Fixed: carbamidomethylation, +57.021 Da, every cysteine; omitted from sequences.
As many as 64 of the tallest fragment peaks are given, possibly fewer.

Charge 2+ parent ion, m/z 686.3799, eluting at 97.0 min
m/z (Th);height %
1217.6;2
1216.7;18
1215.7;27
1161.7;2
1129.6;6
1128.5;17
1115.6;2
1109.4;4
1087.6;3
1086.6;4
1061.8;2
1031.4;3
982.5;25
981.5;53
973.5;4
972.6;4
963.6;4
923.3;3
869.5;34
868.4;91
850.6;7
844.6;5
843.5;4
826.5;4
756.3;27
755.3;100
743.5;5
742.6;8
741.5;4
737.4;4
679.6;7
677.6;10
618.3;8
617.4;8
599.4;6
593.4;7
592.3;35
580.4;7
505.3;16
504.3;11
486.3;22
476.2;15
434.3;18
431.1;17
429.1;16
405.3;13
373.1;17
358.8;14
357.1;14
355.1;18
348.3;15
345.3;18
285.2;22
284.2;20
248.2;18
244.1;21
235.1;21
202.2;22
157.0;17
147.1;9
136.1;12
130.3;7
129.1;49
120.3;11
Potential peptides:
- GVSFLLYSASVTK (prob. 99%)
Modifications: none
Molecular formula: C64H102N14O19
Theoretical neutral mass: 1370.7446 Da
Mass error: +0.5 ppm
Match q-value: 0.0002
Taxon: Danio rerio
Ion assignments: 147.1 = y1 +K, 248.2 = y2 +T, 434.3 = y4 +SV, 505.3 = y5 +A, 592.3 = y6 +S, 755.3 = y7 +Y, 868.4 = y8 +L, 981.5 = y9 +L, 1128.5 = y10 +F, 1215.7 = y11 +S, 157.0 = b2 +GV, 244.1 = b3 +S, 504.3 = b5 +FL, 617.4 = b6 +L, 737.4 = y7-H2O, 850.6 = y8-H2O, 963.6 = y9-H2O, 373.1 = b4-H2O, 486.3 = b5-H2O, 599.4 = b6-H2O, 129.1 = a2, 476.2 = a5, 677.6 = prec-H2O 2+, 120.3 = Imm-F, 136.1 = Imm-Y, 593.4 = y6 isotope, 756.3 = y7 isotope, 869.5 = y8 isotope, 982.5 = y9 isotope, 1129.6 = y10 isotope, 1216.7 = y11 isotope

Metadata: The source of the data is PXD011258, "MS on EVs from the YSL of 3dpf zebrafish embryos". The sample was obtained from Danio rerio. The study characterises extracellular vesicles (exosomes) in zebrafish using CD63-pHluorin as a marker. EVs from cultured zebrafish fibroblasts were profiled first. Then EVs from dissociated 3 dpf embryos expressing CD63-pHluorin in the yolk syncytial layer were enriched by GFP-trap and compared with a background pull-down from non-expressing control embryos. Embryos dissociated with collagenase I; exosomes isolated from supernatant by ultracentrifugation; GFP-trap enrichment; nanoLC C18 100 min gradient on Orbitrap Fusion, HCD with ion trap MS2. The sample: material: extracellular vesicles. Proteins were digested with trypsin. Spectra from LTQ Orbitrap, fragmentation method HCD. Fragment m/z values are accurate only to about 0.5.